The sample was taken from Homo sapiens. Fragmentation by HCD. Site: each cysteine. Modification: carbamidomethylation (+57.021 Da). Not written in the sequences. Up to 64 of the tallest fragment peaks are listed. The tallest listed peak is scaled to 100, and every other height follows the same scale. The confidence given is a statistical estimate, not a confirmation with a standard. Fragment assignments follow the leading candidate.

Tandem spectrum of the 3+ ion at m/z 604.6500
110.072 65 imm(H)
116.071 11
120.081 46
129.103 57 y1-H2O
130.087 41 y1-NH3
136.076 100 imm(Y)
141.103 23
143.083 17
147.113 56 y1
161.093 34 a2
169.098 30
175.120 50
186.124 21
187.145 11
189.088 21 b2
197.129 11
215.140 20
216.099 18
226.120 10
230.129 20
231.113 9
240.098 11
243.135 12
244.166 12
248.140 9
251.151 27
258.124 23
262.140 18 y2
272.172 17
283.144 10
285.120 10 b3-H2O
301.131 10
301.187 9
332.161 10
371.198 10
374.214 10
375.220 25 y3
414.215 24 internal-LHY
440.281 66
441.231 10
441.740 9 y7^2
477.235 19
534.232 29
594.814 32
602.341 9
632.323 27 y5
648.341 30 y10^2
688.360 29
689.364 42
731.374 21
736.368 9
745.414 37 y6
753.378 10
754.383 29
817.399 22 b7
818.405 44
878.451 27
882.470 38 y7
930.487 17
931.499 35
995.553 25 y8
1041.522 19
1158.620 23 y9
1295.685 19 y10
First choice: TSNTLHYIHIEQLDK - very high, 99%
Mods: none
Elemental formula: C80H126N22O26
Precursor mass error: +3.8 ppm
Cleavages seen: 10 of 14
Precursor neutral mass: 1810.928 Da
Order taken from the database: T1-S2, N3-L5, E11-Q12